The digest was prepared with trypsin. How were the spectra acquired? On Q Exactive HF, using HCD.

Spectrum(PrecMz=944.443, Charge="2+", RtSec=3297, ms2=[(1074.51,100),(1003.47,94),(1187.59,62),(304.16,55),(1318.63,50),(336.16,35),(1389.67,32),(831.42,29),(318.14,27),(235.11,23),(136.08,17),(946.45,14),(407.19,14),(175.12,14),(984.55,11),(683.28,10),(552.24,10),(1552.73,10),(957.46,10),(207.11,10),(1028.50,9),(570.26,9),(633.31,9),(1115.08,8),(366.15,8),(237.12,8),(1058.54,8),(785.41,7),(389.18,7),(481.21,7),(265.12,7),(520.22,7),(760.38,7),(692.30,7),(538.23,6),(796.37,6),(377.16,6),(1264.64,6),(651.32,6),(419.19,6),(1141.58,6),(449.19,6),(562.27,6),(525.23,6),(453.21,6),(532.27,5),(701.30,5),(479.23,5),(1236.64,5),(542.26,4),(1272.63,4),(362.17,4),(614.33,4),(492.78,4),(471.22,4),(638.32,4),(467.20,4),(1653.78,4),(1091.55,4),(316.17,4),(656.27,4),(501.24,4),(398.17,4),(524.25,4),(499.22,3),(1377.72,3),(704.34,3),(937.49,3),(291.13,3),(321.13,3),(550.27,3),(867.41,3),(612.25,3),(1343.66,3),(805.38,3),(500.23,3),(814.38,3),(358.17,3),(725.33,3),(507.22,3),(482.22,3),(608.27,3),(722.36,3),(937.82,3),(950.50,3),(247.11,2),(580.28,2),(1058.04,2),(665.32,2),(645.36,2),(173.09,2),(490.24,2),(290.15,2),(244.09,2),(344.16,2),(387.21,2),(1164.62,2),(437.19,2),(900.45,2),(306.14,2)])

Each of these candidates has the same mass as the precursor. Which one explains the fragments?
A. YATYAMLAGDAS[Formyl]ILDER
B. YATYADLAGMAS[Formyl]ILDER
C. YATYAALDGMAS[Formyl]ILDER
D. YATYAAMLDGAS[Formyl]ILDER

YATYAMLAGDAS[Formyl]ILDER, choice A. Counting the matched b and y ions gives 21 for A, 15 for B, 15 for C and 16 for D.

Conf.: 0.90
Labelled peaks:
ion	m/z
y10	1074.51
y9	1003.47
y11	1187.59
y2	304.16
y12	1318.63
b3	336.16
y13	1389.67
y7	831.42
b3-H2O	318.14
b2	235.11
imm Y	136.08
y8	946.45
int(ATYA)	407.19
y1	175.12
b6-H2O	683.28
b5-H2O	552.24
y14	1552.73
a2	207.11
b5	570.26
int(YAM)	366.15
int(TY-CO)	237.12
b4-H2O	481.21
int(TY)	265.12
y6	760.38
b7-H2O	796.37
y3	419.19
y4	532.27
b6	701.30
int(YAML)	479.23
a5	542.26
a4	471.22
int(TYAM)	467.20
y15	1653.78
int(AML)	316.17
b4	499.22
b8-H2O	867.41
b7	814.38
int(TY-H2O)	247.11
y5	645.36
int(AT)	173.09
int(AGD)	244.09
int(AMLA)	387.21